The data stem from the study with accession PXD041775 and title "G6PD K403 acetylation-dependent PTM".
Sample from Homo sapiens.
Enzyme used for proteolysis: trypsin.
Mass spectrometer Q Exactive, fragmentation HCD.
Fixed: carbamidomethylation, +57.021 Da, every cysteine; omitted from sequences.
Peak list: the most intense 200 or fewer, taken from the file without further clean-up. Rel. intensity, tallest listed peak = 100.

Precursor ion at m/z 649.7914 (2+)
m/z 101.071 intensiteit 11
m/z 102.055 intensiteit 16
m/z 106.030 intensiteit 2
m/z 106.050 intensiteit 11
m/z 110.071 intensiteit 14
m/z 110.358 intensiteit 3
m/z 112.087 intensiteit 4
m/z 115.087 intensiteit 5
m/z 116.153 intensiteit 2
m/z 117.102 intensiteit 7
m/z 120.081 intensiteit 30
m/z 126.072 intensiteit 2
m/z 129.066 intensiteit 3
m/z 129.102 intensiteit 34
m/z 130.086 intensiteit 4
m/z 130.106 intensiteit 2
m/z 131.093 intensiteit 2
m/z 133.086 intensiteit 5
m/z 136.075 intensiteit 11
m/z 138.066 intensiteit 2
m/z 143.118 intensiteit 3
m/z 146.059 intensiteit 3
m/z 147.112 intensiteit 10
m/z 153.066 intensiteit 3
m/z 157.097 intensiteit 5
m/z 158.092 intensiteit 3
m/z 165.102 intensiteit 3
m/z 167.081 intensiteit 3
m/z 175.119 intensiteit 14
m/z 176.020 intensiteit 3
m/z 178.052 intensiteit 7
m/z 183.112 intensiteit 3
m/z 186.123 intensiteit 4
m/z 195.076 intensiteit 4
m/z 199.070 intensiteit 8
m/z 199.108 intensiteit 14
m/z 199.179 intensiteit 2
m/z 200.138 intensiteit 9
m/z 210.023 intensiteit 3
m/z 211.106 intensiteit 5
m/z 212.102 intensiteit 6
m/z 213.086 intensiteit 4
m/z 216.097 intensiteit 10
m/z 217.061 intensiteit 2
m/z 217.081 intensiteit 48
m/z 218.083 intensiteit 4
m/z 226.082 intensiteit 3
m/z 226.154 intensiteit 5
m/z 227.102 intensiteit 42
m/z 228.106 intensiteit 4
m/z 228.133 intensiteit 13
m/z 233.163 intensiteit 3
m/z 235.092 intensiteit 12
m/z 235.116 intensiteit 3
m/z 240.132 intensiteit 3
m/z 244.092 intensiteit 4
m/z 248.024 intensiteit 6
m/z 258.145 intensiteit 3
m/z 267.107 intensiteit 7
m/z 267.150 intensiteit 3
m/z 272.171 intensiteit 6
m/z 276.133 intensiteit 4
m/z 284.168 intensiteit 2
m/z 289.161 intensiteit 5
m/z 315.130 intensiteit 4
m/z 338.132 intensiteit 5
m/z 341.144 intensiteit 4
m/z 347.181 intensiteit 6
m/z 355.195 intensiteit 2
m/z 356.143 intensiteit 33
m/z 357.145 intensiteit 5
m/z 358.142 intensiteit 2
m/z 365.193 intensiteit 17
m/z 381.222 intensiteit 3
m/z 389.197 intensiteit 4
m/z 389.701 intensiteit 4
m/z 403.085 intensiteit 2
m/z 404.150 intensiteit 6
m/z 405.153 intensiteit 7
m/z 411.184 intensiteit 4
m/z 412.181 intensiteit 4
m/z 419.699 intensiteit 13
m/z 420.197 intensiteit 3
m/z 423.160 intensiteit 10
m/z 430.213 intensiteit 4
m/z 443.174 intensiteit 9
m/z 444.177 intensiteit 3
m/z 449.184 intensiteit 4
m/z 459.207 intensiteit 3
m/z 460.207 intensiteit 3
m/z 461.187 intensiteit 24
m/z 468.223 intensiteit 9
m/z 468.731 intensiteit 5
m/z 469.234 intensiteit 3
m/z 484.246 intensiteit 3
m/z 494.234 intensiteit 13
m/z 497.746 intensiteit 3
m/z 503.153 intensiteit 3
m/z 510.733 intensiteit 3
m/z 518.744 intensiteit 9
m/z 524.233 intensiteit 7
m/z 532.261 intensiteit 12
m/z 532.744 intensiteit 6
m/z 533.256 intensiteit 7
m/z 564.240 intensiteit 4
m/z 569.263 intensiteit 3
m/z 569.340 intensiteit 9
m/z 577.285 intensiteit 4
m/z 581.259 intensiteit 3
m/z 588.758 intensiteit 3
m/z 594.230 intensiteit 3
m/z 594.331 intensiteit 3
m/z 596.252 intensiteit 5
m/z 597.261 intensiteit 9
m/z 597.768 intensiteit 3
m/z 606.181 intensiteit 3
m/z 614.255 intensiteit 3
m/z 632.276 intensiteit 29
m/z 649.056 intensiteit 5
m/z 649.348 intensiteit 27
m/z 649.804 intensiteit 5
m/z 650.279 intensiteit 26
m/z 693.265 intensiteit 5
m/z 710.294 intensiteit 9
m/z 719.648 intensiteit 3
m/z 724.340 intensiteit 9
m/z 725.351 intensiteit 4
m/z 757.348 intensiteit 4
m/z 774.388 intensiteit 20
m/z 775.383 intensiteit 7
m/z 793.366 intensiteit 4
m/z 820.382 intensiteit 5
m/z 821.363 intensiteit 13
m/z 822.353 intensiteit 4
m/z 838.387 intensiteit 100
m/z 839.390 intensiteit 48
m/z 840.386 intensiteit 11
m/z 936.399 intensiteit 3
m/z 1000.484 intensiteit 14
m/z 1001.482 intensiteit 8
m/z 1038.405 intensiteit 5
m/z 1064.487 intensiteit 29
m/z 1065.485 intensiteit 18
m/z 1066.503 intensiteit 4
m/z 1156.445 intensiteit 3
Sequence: KPGM(ox)FFNPEES
Certainty: likely
Runners-up: KP(ox)GMFFNPEES (long shot)
Positional isomers that this scan does not fully resolve.
What each peak is, assuming the first: 102.06 [imm E] | 106.05 [y1] | 120.08 [imm F] | 217.08 [y2-H2O] | 218.08 [y2-H2O 13C] | 226.15 [b2] | 235.09 [y2] | 338.13 [internal-PEE-H2O] | 341.14 [internal-NPE] | 356.14 [internal-PEE] | 357.15 [internal-PEE 13C] | 411.18 [b7-NH3²⁺] | 419.70 [b7²⁺] | 420.20 [b7²⁺ 13C] | 430.21 [b4] | 443.17 [y4-H2O] | 444.18 [y4-H2O 13C] | 449.18 [internal-PGM(ox)F] | 461.19 [y4] | 468.22 [b8²⁺] | 524.23 [b9-NH3²⁺] | 532.74 [b9²⁺] | 577.29 [b5] | 588.76 [b10-NH3²⁺] | 596.25 [internal-PGM(ox)FF] | 597.26 [b10²⁺] | 597.77 [b10²⁺ 13C] | 710.29 [internal-PGM(ox)FFN] | 724.34 [b6] | 774.39 [b7-CH4SO] | 820.38 [b7-H2O] | 821.36 [b7-NH3] | 838.39 [b7] | 839.39 [b7 13C] | 840.39 [b7 13C2] | 1000.48 [b9-CH4SO] | 1001.48 [b9-CH4SO 13C] | 1064.49 [b9] | 1065.49 [b9 13C]